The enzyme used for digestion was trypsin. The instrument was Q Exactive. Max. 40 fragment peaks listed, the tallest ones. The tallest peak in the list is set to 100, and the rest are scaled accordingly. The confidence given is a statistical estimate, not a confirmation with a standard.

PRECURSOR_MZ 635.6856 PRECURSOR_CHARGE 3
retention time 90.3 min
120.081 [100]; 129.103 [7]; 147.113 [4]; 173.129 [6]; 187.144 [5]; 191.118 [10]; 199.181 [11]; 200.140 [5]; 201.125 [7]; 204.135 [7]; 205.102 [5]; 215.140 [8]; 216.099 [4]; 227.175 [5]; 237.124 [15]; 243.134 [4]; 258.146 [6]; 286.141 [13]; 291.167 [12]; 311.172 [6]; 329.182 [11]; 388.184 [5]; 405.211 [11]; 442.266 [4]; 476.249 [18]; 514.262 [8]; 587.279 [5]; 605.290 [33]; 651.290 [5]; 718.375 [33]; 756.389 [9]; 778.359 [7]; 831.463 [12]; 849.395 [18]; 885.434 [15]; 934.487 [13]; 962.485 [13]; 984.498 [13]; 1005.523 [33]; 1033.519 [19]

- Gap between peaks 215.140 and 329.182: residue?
  Between the peaks lies a gap of 114.042, matching asparagine (N), for which the residue mass is 114.043.

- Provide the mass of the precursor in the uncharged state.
  The calculation (m/z − 1.00728) × 3 returns 1904.035 Da.

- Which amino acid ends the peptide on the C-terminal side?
  K, that is, lysine.

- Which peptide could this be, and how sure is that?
  LTNLFDGLSLLIEANSGK (confidence 0.99)

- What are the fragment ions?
  147.113 -> y(1) | 204.135 -> y(2) | 291.167 -> y(3) | 405.211 -> y(4) | 476.249 -> y(5) | 605.290 -> y(6) | 718.375 -> y(7) | 831.463 -> y(8) | 215.140 -> b(2) | 329.182 -> b(3) | 442.266 -> b(4) | 129.103 -> y(1)-H2O | 388.184 -> y(4)-NH3 | 587.279 -> y(6)-H2O | 311.172 -> b(3)-H2O | 187.144 -> a(2) | 173.129 -> int(LS-CO) | 199.181 -> int(LL-CO) | 201.125 -> int(LS) | 216.099 -> int(TN) | 227.175 -> int(LL) | 243.134 -> int(IE) | 258.146 -> int(GLS) | 286.141 -> int(DGL) | 120.081 -> immonium F

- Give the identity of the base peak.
  Peak m/z 120.081 -> immonium F: the immonium ion of phenylalanine.